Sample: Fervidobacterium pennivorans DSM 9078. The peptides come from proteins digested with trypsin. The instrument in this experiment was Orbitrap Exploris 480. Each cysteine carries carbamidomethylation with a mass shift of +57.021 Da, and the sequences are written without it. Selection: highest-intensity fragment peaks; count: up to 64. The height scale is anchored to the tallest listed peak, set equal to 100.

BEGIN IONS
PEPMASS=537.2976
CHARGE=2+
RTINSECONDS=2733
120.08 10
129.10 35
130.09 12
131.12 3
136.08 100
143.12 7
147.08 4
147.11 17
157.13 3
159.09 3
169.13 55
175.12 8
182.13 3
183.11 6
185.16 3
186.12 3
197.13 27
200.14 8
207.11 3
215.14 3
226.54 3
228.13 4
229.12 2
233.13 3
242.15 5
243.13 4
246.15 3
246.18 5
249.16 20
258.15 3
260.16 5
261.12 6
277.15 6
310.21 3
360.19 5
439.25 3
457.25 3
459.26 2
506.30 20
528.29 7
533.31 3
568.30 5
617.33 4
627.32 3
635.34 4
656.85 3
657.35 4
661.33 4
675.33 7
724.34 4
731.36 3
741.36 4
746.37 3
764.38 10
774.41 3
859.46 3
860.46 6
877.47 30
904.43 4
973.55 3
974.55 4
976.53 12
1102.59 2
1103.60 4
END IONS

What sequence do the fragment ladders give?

The neutral mass calculated from the precursor m/z 537.2976 and charge 2+ is 1072.581 Da.

Start at 19.018 (water plus a proton) and follow the y series from the C-terminus:
y1 147.11: +128.09 = K
y2 246.18: +99.07 = V
y4 506.30: +260.12 = perhaps L/I + M(+15.99), or P + Y (order unknown)
y5 635.34: +129.04 = E
y6 764.38: +129.04 = E
y7 877.47: +113.09 = L/I
y8 976.53: +99.06 = V
Mass difference, last y ion to MH+: 97.06 = P

Here is the b series, read from the N-terminus and starting from a proton (1.007):
b2 197.13: +196.12 = perhaps P + V (order unknown)
b3 310.21: +113.08 = L/I
b5 568.30: +258.09 = a mass that would fit E + E

These steps get as far as PVLEE[gap 260.12]VK, leaving the gaps open. Any L could be I.

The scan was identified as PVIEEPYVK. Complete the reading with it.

PY weighs 260.116, for the gap of 260.12.
Whole peptide: calculated 1072.580 Da, measured 1072.581.

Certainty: 0.99
Ions assigned:
- 129.10: y1-H2O
- 130.09: y1-NH3
- 136.08: imm(Y)
- 147.11: y1
- 169.13: a2
- 197.13: b2
- 233.13: int. PY-CO
- 246.18: y2
- 261.12: int. PY
- 310.21: b3
- 360.19: int. PYV
- 506.30: y4
- 528.29: p-H2O²⁺
- 568.30: b5
- 617.33: y5-H2O
- 635.34: y5
- 746.37: y6-H2O
- 764.38: y6
- 859.46: y7-H2O
- 877.47: y7
- 976.53: y8